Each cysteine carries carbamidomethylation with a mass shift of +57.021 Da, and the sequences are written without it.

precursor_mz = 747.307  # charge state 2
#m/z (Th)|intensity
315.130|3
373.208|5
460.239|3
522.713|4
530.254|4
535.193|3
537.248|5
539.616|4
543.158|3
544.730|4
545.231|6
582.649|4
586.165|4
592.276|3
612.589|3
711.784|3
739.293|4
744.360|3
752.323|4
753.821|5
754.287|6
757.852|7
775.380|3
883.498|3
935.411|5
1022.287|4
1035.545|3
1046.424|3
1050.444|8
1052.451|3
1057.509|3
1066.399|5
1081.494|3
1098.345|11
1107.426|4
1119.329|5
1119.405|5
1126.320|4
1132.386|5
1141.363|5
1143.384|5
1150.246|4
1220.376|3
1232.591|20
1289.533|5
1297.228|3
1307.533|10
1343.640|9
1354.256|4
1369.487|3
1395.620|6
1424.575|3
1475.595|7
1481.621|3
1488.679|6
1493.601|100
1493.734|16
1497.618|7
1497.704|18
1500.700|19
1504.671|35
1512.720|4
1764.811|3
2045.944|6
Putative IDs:
- ADQEDCSDLSEPK (90%)
Modified residues: only the fixed ones
Formula: C58H92N16O28S
Share of listed intensity explained: 30%
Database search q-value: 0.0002
Source protein: Sal-like protein 1 (Sall1, Q9ER74)
Organism: Mus musculus
Observed mass: 1492.599 Da
Order not fixed by the main ion series: S7-L9, E11-K13
Marked peaks:
ion	m/z
y3	373.208
y4	460.239
y7	775.380
y8	935.411
y9	1050.444
y11	1307.533
y12²⁺	711.784
b3	315.130
y11-H2O	1289.533
precursor	1493.601

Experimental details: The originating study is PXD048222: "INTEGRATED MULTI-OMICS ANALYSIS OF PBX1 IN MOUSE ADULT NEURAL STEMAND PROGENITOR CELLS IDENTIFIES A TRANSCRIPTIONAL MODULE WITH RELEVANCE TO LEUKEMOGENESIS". The sample was sourced from Mus musculus. The sample was digested using trypsin. Instrument for these spectra: timsTOF Pro 2. Fragment peaks have been charge-reduced to 1+ wherever their charge could be determined.